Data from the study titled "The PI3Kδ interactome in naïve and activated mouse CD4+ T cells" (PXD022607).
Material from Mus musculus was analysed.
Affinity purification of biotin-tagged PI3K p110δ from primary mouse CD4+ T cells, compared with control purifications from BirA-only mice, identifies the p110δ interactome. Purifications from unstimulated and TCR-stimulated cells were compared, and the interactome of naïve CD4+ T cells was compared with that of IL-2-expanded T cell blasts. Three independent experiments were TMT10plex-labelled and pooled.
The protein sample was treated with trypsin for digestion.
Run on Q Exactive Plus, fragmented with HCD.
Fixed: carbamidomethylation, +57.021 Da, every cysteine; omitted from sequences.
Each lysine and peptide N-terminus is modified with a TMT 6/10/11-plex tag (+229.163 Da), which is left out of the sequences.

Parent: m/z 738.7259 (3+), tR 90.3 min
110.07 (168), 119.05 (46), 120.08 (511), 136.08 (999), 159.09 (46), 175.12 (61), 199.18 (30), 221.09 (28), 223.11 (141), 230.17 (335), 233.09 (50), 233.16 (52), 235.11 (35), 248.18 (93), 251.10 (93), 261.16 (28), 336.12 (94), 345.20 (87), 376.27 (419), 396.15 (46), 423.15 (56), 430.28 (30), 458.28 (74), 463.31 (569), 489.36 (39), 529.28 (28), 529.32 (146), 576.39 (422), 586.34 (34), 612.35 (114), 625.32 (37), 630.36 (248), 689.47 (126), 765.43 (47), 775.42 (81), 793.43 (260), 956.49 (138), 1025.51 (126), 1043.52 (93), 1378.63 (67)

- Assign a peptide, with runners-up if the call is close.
  DLATYYSYGDFLLSK
Estimated probability: 99%
Competing matches: none

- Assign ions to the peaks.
  imm Y 136.08
y2 463.31
imm F 120.08
y3 576.39
y1 376.27
intact tag 230.17
b5 793.43
b4 630.36
b3 529.32
int(YS-CO) 223.11
b6 956.49
y4 689.47
b7-H2O 1025.51
b4-H2O 612.35
int(YGD) 336.12
b7 1043.52
int(YS) 251.10
b1 345.20
b5-H2O 775.42
b2 458.28
b10 1378.63
int(SYGD) 423.15
int(FL-CO) 233.16
int(YS-H2O) 233.09
a5 765.43
a2 430.28
int(YG) 221.09
int(FL) 261.16